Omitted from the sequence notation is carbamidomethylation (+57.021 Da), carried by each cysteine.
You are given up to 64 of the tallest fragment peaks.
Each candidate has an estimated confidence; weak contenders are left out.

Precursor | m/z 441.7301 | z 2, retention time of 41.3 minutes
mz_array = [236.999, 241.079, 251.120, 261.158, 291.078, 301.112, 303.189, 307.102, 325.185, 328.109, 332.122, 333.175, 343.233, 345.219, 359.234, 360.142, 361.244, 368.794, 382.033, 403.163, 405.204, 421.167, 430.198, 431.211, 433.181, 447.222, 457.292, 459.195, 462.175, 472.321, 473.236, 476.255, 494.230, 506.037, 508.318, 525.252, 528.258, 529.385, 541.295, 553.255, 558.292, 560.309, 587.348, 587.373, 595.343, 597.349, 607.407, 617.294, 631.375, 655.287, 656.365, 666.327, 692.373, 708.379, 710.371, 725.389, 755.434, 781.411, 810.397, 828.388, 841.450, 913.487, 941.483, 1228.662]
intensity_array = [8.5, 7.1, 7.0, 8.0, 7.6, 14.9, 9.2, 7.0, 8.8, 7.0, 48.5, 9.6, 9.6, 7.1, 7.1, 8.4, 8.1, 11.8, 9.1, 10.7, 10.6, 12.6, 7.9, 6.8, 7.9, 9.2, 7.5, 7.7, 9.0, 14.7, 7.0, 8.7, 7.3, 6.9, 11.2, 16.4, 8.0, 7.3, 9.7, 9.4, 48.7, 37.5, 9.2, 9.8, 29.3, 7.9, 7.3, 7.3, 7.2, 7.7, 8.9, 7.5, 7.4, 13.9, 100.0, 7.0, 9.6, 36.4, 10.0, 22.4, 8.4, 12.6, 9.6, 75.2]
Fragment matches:
361.244  y3+ +ITK
508.318  y4+ +F
595.343  y5+ +S
710.371  y6+ +D
781.411  y7+ +A
343.233  y3-H2O+
617.294  b6-H2O+
Interpretation: TADSFITK
Confidence: 99%
Modifications: none
Molecular formula: C39H63N9O14
Matched intensity: 22%
Cleavages seen: 5 of 7
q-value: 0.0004
From protein: V-type proton ATPase subunit C (vma5, Q9HDW6)
Position in protein: 238-245
Residues whose order the peaks leave open: I6-K8

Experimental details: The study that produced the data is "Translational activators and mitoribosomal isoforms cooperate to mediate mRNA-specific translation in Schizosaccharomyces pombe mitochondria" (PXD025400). The sample material stems from Schizosaccharomyces pombe 927. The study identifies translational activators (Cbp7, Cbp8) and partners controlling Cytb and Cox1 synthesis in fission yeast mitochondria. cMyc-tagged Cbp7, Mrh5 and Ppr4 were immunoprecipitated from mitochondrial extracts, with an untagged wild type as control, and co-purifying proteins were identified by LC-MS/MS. Recorded for this sample: material: mitochondria; extract: anti-cMyc immunoprecipitate. The protein sample was treated with trypsin for digestion. Spectra from timsTOF Pro.